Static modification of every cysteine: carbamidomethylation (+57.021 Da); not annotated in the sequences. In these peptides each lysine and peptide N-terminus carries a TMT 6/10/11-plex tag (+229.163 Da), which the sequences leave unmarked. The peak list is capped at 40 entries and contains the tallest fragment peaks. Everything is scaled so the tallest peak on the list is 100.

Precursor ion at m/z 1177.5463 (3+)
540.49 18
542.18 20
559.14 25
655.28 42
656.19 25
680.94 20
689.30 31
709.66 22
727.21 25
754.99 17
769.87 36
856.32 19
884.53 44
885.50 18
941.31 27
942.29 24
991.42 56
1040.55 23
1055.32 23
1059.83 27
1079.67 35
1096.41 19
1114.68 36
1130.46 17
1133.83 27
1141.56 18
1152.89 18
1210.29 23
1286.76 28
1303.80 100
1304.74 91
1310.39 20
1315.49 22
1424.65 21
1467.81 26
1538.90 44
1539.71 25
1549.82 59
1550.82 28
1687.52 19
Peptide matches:
1. AQNLEFFETSAATGADVDMPFNSMANGFYR, probability 90%
Modified residues: only the fixed ones; Molecular formula: C153[13C]4H229N38[15N]O50S2; Theoretical neutral mass: 3529.6121 Da; Precursor mass error: +1.4 ppm; Intensity explained: 52%; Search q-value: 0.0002; Precursor neutral mass: 3529.617 Da; Stretches of unproven order: A1-F7, E8-A11, T13-A15, D16-V17, D18-M19, P20-M24, A25-N26, G27-R30
Marked peaks: 540.49 b7++; 542.18 y4; 727.21 y6; 884.53 b15++; 991.42 b17++; 1079.67 b7; 1114.68 b19++; 1286.76 y11-NH3; 1303.80 y11; 1304.74 y11 iso1; 1467.81 b11; 1538.90 b12; 1539.71 b12 iso1; 1549.82 y13; 1550.82 y13 iso1

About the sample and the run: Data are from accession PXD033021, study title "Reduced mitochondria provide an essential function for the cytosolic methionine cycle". Sample species: Paratrimastix pyriformis. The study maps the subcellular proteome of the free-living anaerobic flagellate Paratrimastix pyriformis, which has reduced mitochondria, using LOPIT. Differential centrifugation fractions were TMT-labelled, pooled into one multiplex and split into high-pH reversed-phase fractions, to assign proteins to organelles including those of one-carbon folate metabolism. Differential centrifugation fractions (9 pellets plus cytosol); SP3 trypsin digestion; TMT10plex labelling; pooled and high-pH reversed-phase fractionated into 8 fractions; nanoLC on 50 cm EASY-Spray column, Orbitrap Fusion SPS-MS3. The sample: material: cells; tmt channels: differential centrifugation subcellular fractions (LOPIT). Proteolysis: trypsin. The fragmentation method was CID, and the measurements were made on Orbitrap Fusion. MS2 resolution: low (0.5 m/z tolerance).